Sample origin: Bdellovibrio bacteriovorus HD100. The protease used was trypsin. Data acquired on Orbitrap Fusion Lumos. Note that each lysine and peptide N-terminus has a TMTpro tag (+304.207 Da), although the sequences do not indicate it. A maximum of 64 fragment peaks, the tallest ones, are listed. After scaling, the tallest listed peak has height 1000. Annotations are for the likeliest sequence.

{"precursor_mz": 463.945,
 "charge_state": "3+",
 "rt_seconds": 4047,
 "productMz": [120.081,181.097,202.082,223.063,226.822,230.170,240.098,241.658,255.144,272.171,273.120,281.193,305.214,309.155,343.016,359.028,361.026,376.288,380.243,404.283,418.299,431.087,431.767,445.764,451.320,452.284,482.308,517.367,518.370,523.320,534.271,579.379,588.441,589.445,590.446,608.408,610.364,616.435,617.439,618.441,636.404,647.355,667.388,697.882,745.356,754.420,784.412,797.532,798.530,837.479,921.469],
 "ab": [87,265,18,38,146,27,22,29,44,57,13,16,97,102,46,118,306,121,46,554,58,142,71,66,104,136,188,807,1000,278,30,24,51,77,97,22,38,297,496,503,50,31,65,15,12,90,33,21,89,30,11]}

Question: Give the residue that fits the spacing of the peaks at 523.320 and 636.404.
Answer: Gap 113.084: leucine or isoleucine (L/I), residue mass 113.084.

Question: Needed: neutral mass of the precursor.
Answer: 1388.813 Da, found by subtracting 1.00728 from the m/z and multiplying the difference by 3.

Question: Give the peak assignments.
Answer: 272.171 y2 +PR, 482.308 y4 +PI, 241.658 y4++, 610.364 y6 +GA, 667.388 y7 +G, 754.420 y8 +S, 452.284 b1 +F, 523.320 b2 +A, 636.404 b3 +I, 837.479 b6 +SGG, 255.144 y2-NH3, 608.408 a3, 120.081 immonium F, 305.214 whole tag

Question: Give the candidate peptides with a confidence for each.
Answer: FAISGGAPIPR
ID confidence: 0.99

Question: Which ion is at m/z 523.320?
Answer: m/z 523.320 is assigned as b2, that is, the first 2 residues (FA), charge 1+.

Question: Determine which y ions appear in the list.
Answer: y2, y4, y6, y7 and y8.